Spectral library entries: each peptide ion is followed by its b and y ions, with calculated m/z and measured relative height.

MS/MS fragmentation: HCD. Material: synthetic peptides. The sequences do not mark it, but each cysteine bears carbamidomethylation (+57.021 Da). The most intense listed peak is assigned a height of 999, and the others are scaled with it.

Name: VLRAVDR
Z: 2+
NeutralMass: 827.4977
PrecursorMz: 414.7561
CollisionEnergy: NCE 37
mz_values: [175.119, 213.160, 369.261, 440.298, 460.251, 539.366, 654.393]
intensity_values: [999, 90, 150, 80, 360, 70, 390]
annotation: ["y1", "b2", "b3", "b4", "y4", "b5", "b6"]

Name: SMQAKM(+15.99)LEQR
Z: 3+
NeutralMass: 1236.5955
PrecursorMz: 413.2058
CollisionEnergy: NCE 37
mz_values: [175.119, 219.080, 303.178, 347.138, 410.721, 432.220, 446.239, 510.269, 545.304, 692.340, 820.435, 891.472]
intensity_values: [975, 122, 999, 49, 146, 439, 73, 24, 804, 244, 73, 24]
annotation: ["y1", "b2", "y2", "b3", "y6++", "y3", "y7++", "y8++", "y4", "y5", "y6", "y7"]

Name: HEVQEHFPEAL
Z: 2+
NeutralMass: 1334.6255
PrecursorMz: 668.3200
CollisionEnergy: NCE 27
mz_values: [132.102, 203.139, 267.109, 366.177, 380.672, 429.234, 454.206, 502.733, 567.254, 576.303, 602.773, 623.278, 760.337, 907.406, 970.463, 1069.531, 1198.574]
intensity_values: [50, 70, 370, 100, 140, 979, 390, 60, 669, 250, 899, 140, 390, 999, 60, 330, 150]
annotation: ["y1", "y2", "b2", "b3", "b6++", "y4", "b7++", "b8++", "b9++", "y5", "b10++", "b5", "b6", "b7", "y8", "y9", "y10"]

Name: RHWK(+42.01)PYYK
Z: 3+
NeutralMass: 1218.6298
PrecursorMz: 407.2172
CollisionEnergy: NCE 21
mz_values: [147.113, 147.587, 240.627, 285.650, 294.167, 310.176, 325.680, 455.738, 463.742, 480.247, 570.292, 650.352, 740.398, 910.468, 926.477]
intensity_values: [290, 50, 110, 240, 400, 170, 859, 330, 360, 140, 999, 330, 110, 70, 50]
annotation: ["y1", "b2++", "b3++", "y4++", "b2", "y2", "b4++", "b6++", "y6++", "b3", "y4", "b4", "y5", "b6", "y6"]

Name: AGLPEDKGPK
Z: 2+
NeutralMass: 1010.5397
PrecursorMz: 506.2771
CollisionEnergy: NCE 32
mz_values: [129.066, 242.150, 244.166, 301.187, 385.706, 429.282, 442.248, 470.759, 544.309, 673.352, 770.404, 883.488]
intensity_values: [20, 70, 10, 50, 999, 90, 80, 30, 60, 90, 779, 10]
annotation: ["b2", "b3", "y2", "y3", "y7++", "y4", "y8++", "y9++", "y5", "y6", "y7", "y8"]

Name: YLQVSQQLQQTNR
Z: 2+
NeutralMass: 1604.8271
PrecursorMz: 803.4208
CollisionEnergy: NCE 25
mz_values: [175.119, 277.155, 289.162, 390.210, 405.213, 504.282, 508.268, 518.268, 551.784, 591.314, 601.318, 646.327, 665.347, 719.372, 721.889, 759.411, 847.431, 887.469, 960.515, 1015.528, 1088.573, 1102.560, 1201.628, 1216.632, 1317.680, 1329.687]
intensity_values: [70, 220, 150, 290, 899, 280, 10, 400, 30, 100, 20, 470, 390, 80, 60, 340, 100, 320, 120, 280, 60, 999, 470, 50, 20, 140]
annotation: ["y1", "b2", "y2", "y3", "b3", "b4", "y8++", "y4", "y9++", "b5", "y10++", "y5", "y11++", "b6", "y12++", "y6", "b7", "y7", "b8", "y8", "b9", "y9", "y10", "b10", "b11", "y11"]

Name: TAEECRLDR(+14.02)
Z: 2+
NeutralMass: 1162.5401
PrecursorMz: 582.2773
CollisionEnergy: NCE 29
mz_values: [173.092, 189.135, 302.135, 304.162, 367.192, 417.246, 431.177, 431.714, 496.235, 531.753, 747.309, 860.393, 975.420]
intensity_values: [280, 999, 80, 80, 619, 90, 20, 450, 90, 90, 80, 20, 989]
annotation: ["b2", "y1", "b3", "y2", "y5++", "y3", "b4", "y6++", "y7++", "y8++", "b6", "b7", "b8"]

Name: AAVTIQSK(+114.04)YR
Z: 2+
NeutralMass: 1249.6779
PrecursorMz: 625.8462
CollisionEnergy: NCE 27
mz_values: [143.081, 175.119, 242.150, 338.182, 343.198, 398.209, 454.751, 456.282, 505.275, 554.809, 580.320, 584.340, 590.328, 667.352, 671.372, 795.411, 908.495, 913.510, 1009.543, 1108.611]
intensity_values: [100, 50, 180, 100, 270, 40, 80, 60, 150, 170, 110, 20, 30, 500, 10, 999, 480, 20, 729, 80]
annotation: ["b2", "y1", "b3", "y2", "b4", "y5++", "y6++", "b5", "y7++", "y8++", "y3", "b6", "y9++", "y4", "b7", "y5", "y6", "b8", "y7", "y8"]